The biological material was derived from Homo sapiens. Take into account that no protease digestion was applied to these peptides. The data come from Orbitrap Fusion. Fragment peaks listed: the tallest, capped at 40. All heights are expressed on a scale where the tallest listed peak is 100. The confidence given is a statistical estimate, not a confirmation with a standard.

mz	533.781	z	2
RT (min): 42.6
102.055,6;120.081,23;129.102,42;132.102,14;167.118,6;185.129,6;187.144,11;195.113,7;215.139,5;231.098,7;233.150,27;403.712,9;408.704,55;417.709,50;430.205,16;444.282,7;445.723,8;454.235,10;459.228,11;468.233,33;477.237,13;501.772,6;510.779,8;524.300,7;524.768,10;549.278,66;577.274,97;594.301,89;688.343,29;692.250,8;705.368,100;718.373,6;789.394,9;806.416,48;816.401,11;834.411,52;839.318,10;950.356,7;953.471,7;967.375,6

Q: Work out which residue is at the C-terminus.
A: Leucine or isoleucine, written L/I.

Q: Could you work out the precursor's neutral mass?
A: In daltons, 1065.547, from (m/z − 1.00728) × 2.

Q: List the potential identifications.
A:
1. REGSFKETI 0.99

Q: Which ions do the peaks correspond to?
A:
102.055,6 imm E;120.081,23 imm F;129.102,42 ?;132.102,14 y1;167.118,6 ?;185.129,6 ?;187.144,11 ?;195.113,7 ?;215.139,5 y2-H2O;231.098,7 int ET;233.150,27 y2;403.712,9 ?;408.704,55 b7-H2O++;417.709,50 b7++;430.205,16 b4;444.282,7 ?;445.723,8 ?;454.235,10 ?;459.228,11 b8-H2O++;468.233,33 b8++;477.237,13 ?;501.772,6 ?;510.779,8 ?;524.300,7 ?;524.768,10 ?;549.278,66 a5;577.274,97 b5;594.301,89 ?;688.343,29 b6-NH3;692.250,8 ?;705.368,100 b6;718.373,6 ?;789.394,9 ?;806.416,48 a7;816.401,11 b7-H2O;834.411,52 b7;839.318,10 ?;950.356,7 ?;953.471,7 ?;967.375,6 ?

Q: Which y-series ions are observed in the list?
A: y1 and y2.

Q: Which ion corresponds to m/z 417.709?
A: The ion at m/z 417.709 is b7++, corresponding to the first 7 residues (REGSFKE), charge 2+.